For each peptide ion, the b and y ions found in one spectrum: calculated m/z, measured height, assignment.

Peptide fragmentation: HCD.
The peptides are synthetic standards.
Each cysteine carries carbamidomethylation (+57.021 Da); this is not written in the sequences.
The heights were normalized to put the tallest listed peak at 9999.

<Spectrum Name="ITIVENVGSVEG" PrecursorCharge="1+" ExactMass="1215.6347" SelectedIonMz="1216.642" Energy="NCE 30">
<mz_array>913.499 826.467 769.445 670.377 661.315 556.334 547.272 427.292 328.223 215.139 205.082</mz_array>
<intensity_array>975 1219 9999 6586 1097 3415 1219 5366 3659 4877 732</intensity_array>
<annotation>"b9" "b8" "b7" "b6" "y7" "b5" "y6" "b4" "b3" "b2" "y2"</annotation>
</Spectrum>

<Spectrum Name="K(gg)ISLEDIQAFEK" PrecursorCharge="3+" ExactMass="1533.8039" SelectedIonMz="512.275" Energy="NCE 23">
<mz_array>1112.595 1041.557 979.473 913.499 850.430 800.415 735.404 685.388 630.335 622.320 590.298 556.801 556.345 546.782 521.282 494.261 490.240 457.253 443.261 425.719 423.224 400.711 368.205 356.229 343.198 311.663 276.155 147.113</mz_array>
<intensity_array>100 100 500 1600 2300 9398 1200 1899 100 9999 200 600 2600 200 1000 6801 200 1200 2600 600 1700 1600 1600 1400 700 1200 600 1000</intensity_array>
<annotation>"b9" "b8" "y8" "b7" "y7" "b6" "y6" "b5" "b10^2" "y5" "y10^2" "b9^2" "b4" "y9^2" "b8^2" "y4" "y8^2" "b7^2" "b3" "y7^2" "y3" "b6^2" "y6^2" "b2" "b5^2" "y5^2" "y2" "y1"</annotation>
</Spectrum>

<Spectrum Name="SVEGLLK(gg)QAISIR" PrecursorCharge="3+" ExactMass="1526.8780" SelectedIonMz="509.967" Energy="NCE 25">
<mz_array>1042.637 1040.573 969.536 929.553 841.478 720.930 687.415 671.396 606.875 599.340 578.364 559.356 521.822 520.790 488.319 486.256 485.272 465.280 421.243 375.235 373.172 344.211 316.150 288.203 244.663 187.108 175.119</mz_array>
<intensity_array>200 200 100 800 300 200 2900 9999 3100 300 800 3000 2199 200 2800 500 200 1899 200 3601 300 300 600 300 200 4499 600</intensity_array>
<annotation>"y8" "b9" "b8" "y7" "b7" "y12^2" "y6" "y11^2" "y10^2" "b6" "y9^2" "y5" "y8^2" "b9^2" "y4" "b5" "b8^2" "y7^2" "b7^2" "y3" "b4" "y6^2" "b3" "y2" "y4^2" "b2" "y1"</annotation>
</Spectrum>

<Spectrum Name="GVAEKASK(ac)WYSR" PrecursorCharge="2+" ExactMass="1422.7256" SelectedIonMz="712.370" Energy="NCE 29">
<mz_array>1267.643 1249.621 1196.606 1162.589 1067.563 999.526 939.468 868.431 813.446 781.399 683.859 643.341 634.325 625.314 611.294 598.807 556.309 534.285 485.272 425.214 357.177 262.151 228.134 175.119 157.097</mz_array>
<intensity_array>1300 200 1200 200 3401 200 9999 5600 500 1500 500 600 4499 200 2199 1700 1800 2800 500 1400 2099 1300 3501 1100 2199</intensity_array>
<annotation>"y10" "b11" "y9" "b10" "y8" "b9" "y7" "y6" "b8" "y5" "y11^2" "b7" "y10^2" "b11^2" "y4" "y9^2" "b6" "y8^2" "b5" "y3" "b4" "y2" "b3" "y1" "b2"</annotation>
</Spectrum>

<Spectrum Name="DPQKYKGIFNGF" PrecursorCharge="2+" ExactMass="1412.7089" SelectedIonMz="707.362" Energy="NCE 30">
<mz_array>1077.573 1073.578 945.483 930.504 782.420 760.399 649.848 632.304 539.290 484.219 469.241 341.146 337.151 223.108 213.087 166.086</mz_array>
<intensity_array>3701 2099 2199 3200 800 1500 9999 3300 6801 900 2099 2300 1000 2300 1899 3999</intensity_array>
<annotation>"b9" "y9" "y8" "b8" "y7" "b6" "y11^2" "b5" "b9^2" "y4" "b4" "b3" "y3" "y2" "b2" "y1"</annotation>
</Spectrum>

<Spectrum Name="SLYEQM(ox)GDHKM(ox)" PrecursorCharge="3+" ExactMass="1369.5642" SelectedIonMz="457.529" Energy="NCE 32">
<mz_array>1007.392 878.349 750.291 603.255 585.731 546.234 504.200 439.678 431.207 375.649 302.131 294.148 201.123 166.053</mz_array>
<intensity_array>1609 2759 5629 9999 8505 1379 5170 2759 8158 1149 690 7240 8622 9999</intensity_array>
<annotation>"y8" "y7" "y6" "y5" "y9^2" "y4" "y8^2" "y7^2" "y3" "y6^2" "y5^2" "y2" "b2" "y1"</annotation>
</Spectrum>

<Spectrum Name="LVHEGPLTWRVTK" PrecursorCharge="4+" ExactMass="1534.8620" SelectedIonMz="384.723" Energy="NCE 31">
<mz_array>1057.615 1000.594 903.541 790.457 746.420 689.409 662.362 633.336 593.833 536.283 529.311 503.330 500.801 479.261 474.933 452.274 441.910 395.732 373.713 350.219 347.229 345.208 334.203 317.171 268.645 248.160 213.160 147.113</mz_array>
<intensity_array>600 300 1800 7699 400 6098 2199 1200 3501 5000 2700 2400 1999 500 3100 2800 9999 7299 400 1899 500 1899 1300 1100 400 1400 200 3000</intensity_array>
<annotation>"y9" "y8" "y7" "y6" "b7" "y5" "y11^2" "b6" "y10^2" "b5" "y9^2" "y4" "y8^2" "b4" "y12^3" "y7^2" "y11^3" "y6^2" "b7^2" "b3" "y3" "y5^2" "y8^3" "b6^2" "b5^2" "y2" "b2" "y1"</annotation>
</Spectrum>

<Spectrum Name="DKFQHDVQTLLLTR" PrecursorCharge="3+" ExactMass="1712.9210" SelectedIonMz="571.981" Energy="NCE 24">
<mz_array>1099.517 1058.620 998.469 943.594 870.410 844.525 771.342 735.907 719.888 716.466 663.346 662.373 656.315 615.419 606.804 598.343 550.262 519.256 502.335 499.738 472.300 435.709 422.766 391.198 389.251 386.175 358.737 328.661 308.213 276.167 251.671 244.129 175.119</mz_array>
<intensity_array>400 400 700 700 1400 3200 1100 4199 400 7402 1600 300 600 4699 4799 2199 4699 400 9999 5898 400 3100 800 400 5000 2900 300 400 300 1400 300 1000 500</intensity_array>
<annotation>"b9" "y9" "b8" "y8" "b7" "y7" "b6" "y12^2" "b12^2" "y6" "b11^2" "y11^2" "b5" "y5" "b10^2" "y10^2" "b9^2" "b4" "y4" "b8^2" "y8^2" "b7^2" "y7^2" "b3" "y3" "b6^2" "y6^2" "b5^2" "y5^2" "y2" "y4^2" "b2" "y1"</annotation>
</Spectrum>

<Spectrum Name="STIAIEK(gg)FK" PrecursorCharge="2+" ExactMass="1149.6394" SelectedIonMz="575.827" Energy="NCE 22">
<mz_array>1004.541 962.567 857.473 849.483 778.446 665.362 615.335 536.319 532.311 486.292 481.787 425.245 389.727 373.208 302.171 294.181 189.087 147.113</mz_array>
<intensity_array>600 2800 500 9999 6401 6201 400 1600 500 1600 6000 200 200 4399 1800 900 2199 700</intensity_array>
<annotation>"b8" "y7" "b7" "y6" "y5" "y4" "b6" "y3" "y8^2" "b5" "y7^2" "y6^2" "y5^2" "b4" "b3" "y2" "b2" "y1"</annotation>
</Spectrum>

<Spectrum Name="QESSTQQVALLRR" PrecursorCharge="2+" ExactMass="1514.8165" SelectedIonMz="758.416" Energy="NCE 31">
<mz_array>1341.712 1258.723 1084.659 855.552 694.386 671.360 629.865 628.425 586.349 557.388 542.833 533.220 492.309 428.280 345.140 331.220 258.108 175.119</mz_array>
<intensity_array>2300 500 600 700 1300 1000 9999 800 1100 500 600 500 600 800 800 500 2199 7900</intensity_array>
<annotation>"b12" "y11" "y9" "y7" "y12^2" "b12^2" "y11^2" "y5" "y10^2" "y4" "y9^2" "b5" "y8^2" "y7^2" "b3" "y2" "b2" "y1"</annotation>
</Spectrum>

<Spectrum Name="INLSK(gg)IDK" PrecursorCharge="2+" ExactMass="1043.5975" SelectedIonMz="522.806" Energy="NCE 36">
<mz_array>931.521 817.478 704.394 670.388 617.362 466.264 428.250 409.243 375.224 341.218 262.140 228.134 147.113</mz_array>
<intensity_array>5400 6401 7797 700 2900 100 100 400 3200 600 2600 9999 1400</intensity_array>
<annotation>"y7" "y6" "y5" "b5" "y4" "y7^2" "b4" "y6^2" "y3" "b3" "y2" "b2" "y1"</annotation>
</Spectrum>